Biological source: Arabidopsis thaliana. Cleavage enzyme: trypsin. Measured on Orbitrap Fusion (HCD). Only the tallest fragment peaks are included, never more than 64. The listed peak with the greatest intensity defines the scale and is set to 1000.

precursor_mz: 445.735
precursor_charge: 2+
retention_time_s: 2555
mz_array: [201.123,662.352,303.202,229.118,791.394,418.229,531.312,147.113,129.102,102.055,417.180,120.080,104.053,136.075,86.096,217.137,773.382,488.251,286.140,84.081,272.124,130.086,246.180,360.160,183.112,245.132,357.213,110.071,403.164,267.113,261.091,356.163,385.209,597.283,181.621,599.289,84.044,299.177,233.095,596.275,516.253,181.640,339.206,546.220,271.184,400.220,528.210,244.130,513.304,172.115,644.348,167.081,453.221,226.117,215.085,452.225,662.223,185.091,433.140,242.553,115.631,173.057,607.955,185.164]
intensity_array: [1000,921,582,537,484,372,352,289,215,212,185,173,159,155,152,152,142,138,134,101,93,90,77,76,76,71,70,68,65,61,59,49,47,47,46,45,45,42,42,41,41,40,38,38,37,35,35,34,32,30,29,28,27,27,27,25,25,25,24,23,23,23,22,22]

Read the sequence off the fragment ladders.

The neutral mass of the precursor (m/z 445.735, 2+) is 889.455 Da.

The y ions, taken from the C-terminus, build up from water plus a proton (19.018):
y1 147.113: +128.095 = K
y2 246.180: +99.067 = V
y3 303.202: +57.022 = G
y4 418.229: +115.027 = D
y5 531.312: +113.083 = L/I
y6 662.352: +131.040 = M
y7 791.394: +129.042 = E
Last y ion to whole peptide (MH+): 99.07 = V

The b series goes from the N-terminus, and its starting value is a proton (1.007):
b2 229.118: +228.111 = possibly D + L/I, or E + V, or M + P (order not shown)
b3 360.160: +131.042 = M

Matched peptide: VEMLDGVK. Calculated mass: 889.458 Da. Note that the steps do not separate L from I.

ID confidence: 0.99
Ions assigned: a2 at 201.12, y6 at 662.35, y3 at 303.20, b2 at 229.12, y7 at 791.39, y4 at 418.23, y5 at 531.31, y1 at 147.11, y1-H2O at 129.10, immonium E at 102.06, int(MLDG) at 417.18, immonium M at 104.05, immonium L/I at 86.10, int(ML-CO) at 217.14, y7-H2O at 773.38, int(LDG) at 286.14, immonium K-NH3 at 84.08, int(DGV) at 272.12, y1-NH3 at 130.09, y2 at 246.18, b3 at 360.16, int(ML) at 245.13, int(EM) at 261.09, int(LDGV) at 385.21, immonium E-H2O at 84.04, int(EM-CO) at 233.10, y4-H2O at 400.22, y5-H2O at 513.30, y6-H2O at 644.35